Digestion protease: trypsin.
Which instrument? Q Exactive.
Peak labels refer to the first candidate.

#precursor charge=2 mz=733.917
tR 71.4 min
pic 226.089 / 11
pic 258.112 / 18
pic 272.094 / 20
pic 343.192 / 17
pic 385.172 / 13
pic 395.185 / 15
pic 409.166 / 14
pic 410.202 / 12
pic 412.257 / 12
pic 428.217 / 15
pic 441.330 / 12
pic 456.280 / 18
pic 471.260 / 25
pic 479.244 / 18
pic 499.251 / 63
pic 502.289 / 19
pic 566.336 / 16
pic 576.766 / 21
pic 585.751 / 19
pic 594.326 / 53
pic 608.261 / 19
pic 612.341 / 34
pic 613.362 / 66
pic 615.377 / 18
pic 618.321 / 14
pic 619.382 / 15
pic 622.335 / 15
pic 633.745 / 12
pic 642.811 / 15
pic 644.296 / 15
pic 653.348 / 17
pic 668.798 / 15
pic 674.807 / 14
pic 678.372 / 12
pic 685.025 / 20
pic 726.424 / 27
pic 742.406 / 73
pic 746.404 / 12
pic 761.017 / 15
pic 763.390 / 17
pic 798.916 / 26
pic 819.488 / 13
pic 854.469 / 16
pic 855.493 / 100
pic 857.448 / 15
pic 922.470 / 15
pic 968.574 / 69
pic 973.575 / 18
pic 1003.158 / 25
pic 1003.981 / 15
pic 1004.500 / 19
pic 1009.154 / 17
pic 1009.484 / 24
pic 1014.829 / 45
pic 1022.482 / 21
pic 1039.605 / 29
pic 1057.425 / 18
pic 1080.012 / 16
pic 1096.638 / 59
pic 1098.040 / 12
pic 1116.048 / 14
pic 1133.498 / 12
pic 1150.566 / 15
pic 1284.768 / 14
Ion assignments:
  613.362 y(5)
  742.406 y(6)
  855.493 y(7)
  968.574 y(8)
  1039.605 y(9)
  1096.638 y(10)
  258.112 b(3)
  428.217 b(5)
  499.251 b(6)
  612.341 b(7)
  854.469 b(9)
  410.202 b(5)-H2O
  594.326 b(7)-H2O
Interpretation: AEGLGALIEPDLLR, probability 99%
Formula: C65H111N17O21; Calculated mass: 1465.8140 Da; Cleavages seen: 7 of 13; From protein: Uncharacterized protein (CHLRE_14g611100v5, A0A2K3CX87); Taxon: Chlamydomonas reinhardtii; Measured neutral mass: 1465.819 Da; Order taken from the database: A1-G3, P10-R14